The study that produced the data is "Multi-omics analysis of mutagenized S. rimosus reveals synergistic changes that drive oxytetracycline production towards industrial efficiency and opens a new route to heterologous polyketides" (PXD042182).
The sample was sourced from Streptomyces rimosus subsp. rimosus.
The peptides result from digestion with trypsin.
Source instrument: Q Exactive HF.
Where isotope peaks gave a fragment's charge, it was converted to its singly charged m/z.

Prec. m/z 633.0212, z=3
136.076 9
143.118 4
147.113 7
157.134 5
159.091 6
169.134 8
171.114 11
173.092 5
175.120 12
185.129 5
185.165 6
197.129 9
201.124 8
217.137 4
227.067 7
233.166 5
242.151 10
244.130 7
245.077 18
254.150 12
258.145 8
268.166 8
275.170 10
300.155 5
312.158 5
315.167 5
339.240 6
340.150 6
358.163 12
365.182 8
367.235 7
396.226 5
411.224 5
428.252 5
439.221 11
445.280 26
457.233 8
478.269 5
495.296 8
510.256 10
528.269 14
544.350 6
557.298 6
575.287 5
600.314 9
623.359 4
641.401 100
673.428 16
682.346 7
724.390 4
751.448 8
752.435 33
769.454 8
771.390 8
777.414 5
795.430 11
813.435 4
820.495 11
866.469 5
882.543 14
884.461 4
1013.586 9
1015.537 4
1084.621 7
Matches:
* EDIVAITAAMLQPVGLQK (99%)
Modified residues: none
Molecular formula: C84H145N21O26S
Mass error: +1.4 ppm
Explained intensity: 70%
Bond coverage: 13 of 17
Source protein: 1-deoxy-D-xylulose-5-phosphate synthase (dxs2, A0ABY3YX40)
Protein positions: 333-350
Organism: Streptomyces rimosus
Precursor neutral mass: 1896.042 Da
Identified fragments: 143.118 = internal-VA-CO; 147.113 = y1+; 157.134 = internal-AI-CO; 169.134 = internal-PV-CO; 171.114 = internal-VA; 173.092 = internal-TA; 185.129 = internal-AI; 197.129 = internal-PV; 227.067 = b2-H2O+; 242.151 = internal-LQ; 244.130 = internal-TAA; 245.077 = b2+; 254.150 = internal-PVG; 258.145 = y2-NH3+; 275.170 = y2+; 340.150 = b3-H2O+; 358.163 = b3+; 367.235 = internal-PVGL; 428.252 = y4-NH3+; 439.221 = b4-H2O+; 445.280 = y4+; 457.233 = b4+; 495.296 = internal-PVGLQ; 510.256 = b5-H2O+; 528.269 = b5+; 544.350 = y5+; 641.401 = y6+; 724.390 = b7-H2O+; 752.435 = y7-NH3+; 769.454 = y7+; 795.430 = b8-H2O+; 813.435 = b8+; 866.469 = b9-H2O+; 882.543 = y8+; 884.461 = b9+; 1013.586 = y9+; 1084.621 = y10+